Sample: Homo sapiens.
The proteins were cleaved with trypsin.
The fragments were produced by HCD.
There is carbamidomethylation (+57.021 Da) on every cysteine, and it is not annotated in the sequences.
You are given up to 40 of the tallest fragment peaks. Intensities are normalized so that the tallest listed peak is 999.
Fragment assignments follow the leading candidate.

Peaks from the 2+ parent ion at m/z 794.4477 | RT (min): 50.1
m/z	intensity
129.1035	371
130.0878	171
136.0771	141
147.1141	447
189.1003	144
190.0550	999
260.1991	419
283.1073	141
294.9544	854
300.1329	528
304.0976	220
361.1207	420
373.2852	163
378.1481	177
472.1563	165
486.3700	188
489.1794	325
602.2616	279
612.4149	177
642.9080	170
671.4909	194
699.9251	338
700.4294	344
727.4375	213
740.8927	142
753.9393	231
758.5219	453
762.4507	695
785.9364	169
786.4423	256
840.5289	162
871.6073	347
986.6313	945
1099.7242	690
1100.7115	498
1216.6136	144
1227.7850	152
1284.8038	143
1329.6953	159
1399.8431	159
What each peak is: 147.1141 -> y1 +K; 260.1991 -> y2 +I; 373.2852 -> y3 +I; 486.3700 -> y4 +L; 671.4909 -> y6 +GK; 758.5219 -> y7 +S; 871.6073 -> y8 +L; 986.6313 -> y9 +D; 1099.7242 -> y10 +L; 1227.7850 -> y11 +Q; 1284.8038 -> y12 +G; 642.9080 -> y12^2; 699.9251 -> y13^2 +N; 190.0550 -> b1 +(+42.01)-M(+15.99); 304.0976 -> b2 +N; 361.1207 -> b3 +G; 489.1794 -> b4 +Q; 602.2616 -> b5 +L; 129.1035 -> y1-H2O; 130.0878 -> y1-NH3; 472.1563 -> b4-NH3; 762.4507 -> precursor-CH4SO^2; 785.9364 -> precursor-NH3^2; 300.1329 -> int(NGQ); 700.4294 -> y13^2 isotope; 786.4423 -> precursor-NH3^2 isotope
Best match: (+42.01)-M(+15.99)NGQLDLSGKLIIK 99%
Modified residues: acetylation on the N-terminus and oxidation on M1; Molecular formula: C69H122N18O22S; Bonds covered: 12 of 13; Protein match: Protein TFG (TFG, Q92734); Residues: 1-14; Measured neutral mass: 1586.881 Da